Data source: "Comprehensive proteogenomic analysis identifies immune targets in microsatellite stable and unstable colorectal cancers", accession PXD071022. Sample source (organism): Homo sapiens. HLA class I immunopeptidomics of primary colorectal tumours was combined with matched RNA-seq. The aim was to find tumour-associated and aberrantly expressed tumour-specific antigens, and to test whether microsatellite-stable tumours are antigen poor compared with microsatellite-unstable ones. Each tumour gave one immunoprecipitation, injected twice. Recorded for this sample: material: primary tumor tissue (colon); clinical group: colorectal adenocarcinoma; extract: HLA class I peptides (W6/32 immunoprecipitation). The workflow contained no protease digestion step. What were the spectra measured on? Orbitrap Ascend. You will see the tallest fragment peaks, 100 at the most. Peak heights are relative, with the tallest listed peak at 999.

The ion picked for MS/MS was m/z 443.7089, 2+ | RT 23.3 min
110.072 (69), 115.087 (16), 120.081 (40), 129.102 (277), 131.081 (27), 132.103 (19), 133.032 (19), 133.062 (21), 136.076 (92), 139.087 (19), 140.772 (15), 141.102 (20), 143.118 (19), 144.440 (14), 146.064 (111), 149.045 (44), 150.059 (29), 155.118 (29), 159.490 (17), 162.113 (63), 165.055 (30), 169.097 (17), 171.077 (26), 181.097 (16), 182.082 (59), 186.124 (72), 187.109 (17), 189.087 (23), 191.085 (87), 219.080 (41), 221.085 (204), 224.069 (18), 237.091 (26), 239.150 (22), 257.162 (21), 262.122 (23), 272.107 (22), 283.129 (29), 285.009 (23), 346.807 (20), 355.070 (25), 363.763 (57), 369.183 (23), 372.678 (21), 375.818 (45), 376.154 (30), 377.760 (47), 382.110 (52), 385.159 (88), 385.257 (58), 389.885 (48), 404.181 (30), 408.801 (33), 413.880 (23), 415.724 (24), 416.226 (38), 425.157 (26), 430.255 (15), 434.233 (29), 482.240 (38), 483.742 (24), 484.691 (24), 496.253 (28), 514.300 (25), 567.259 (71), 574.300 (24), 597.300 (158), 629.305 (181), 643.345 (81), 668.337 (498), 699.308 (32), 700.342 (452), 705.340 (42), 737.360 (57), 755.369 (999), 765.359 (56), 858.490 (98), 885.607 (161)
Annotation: 182.082 = y1, 496.253 = y4, 597.300 = y5, 668.337 = y6, 755.369 = y7, 219.080 = b2, 705.340 = b7, 737.360 = y7-H2O, 369.183 = y7-H2O++, 272.107 = b3-H2O, 191.085 = a2, 262.122 = a3, 416.226 = SATR internal, 136.076 = imm(Y)
ID: MSATRSAY
Probability: 99%
Intensity explained: 39%
Cleavages seen: 5 of 7
Protein: Aminopeptidase RNPEPL1 (RNPEPL1, Q9HAU8)
Measured neutral mass: 885.403 Da
Order taken from the database: R5-A7